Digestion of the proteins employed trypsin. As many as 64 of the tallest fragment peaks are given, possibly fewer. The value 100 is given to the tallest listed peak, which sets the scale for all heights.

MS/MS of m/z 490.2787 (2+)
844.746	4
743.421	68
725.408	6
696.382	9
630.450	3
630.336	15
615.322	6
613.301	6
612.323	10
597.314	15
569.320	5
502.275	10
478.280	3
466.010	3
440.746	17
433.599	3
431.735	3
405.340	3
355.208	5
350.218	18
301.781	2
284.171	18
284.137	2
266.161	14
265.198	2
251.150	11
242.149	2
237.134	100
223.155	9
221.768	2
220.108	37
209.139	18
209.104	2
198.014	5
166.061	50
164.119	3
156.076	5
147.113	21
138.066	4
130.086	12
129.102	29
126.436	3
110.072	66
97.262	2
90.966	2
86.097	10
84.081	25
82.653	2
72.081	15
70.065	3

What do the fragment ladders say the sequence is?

The uncharged mass of the precursor at m/z 490.2787 (2+) is 978.543 Da.

y series | from C-terminus | start H2O + H+ (19.018):
y1 147.113: +128.095 = K
y2 284.171: +137.058 = H
y3 355.208: +71.037 = A
y4 502.275: +147.067 = F
y5 630.336: +128.061 = Q
y6 743.421: +113.085 = L/I
Gap between the last y ion and the whole peptide (MH+): 236.13 = perhaps H + V (order unknown)

b series from the N-terminal end, starting value H+ (1.007):
b2 237.134: +236.127 = perhaps H + V (order unknown)
b3 350.218: +113.084 = L/I
b4 478.280: +128.062 = Q
b6 696.382: +218.102 = perhaps A + F (order unknown)
(MH+ - H2O) less the final b ion: 265.16 = perhaps H + K (order unknown)

So far the sequence reads (236.127 Da)LQFAHK, with masses in place of the unread parts. Leu and Ile weigh the same, so both are written L.

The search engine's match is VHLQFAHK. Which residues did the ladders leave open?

- VH: calculated 236.127, observed 236.127
Its calculated mass is 978.540 Da, and the precursor gives 978.543.

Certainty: 99%
Peak labels: 147.113 [y1]; 284.171 [y2]; 355.208 [y3]; 502.275 [y4]; 630.336 [y5]; 743.421 [y6]; 440.746 [y7++]; 237.134 [b2]; 350.218 [b3]; 478.280 [b4]; 696.382 [b6]; 129.102 [y1-H2O]; 130.086 [y1-NH3]; 266.161 [y2-H2O]; 209.139 [a2]; 209.104 [int. AH]; 223.155 [int. HL-CO]; 242.149 [int. LQ]; 251.150 [int. HL]; 72.081 [imm(V)]; 84.081 [imm(K-NH3)]; 86.097 [imm(L/I)]; 110.072 [imm(H)]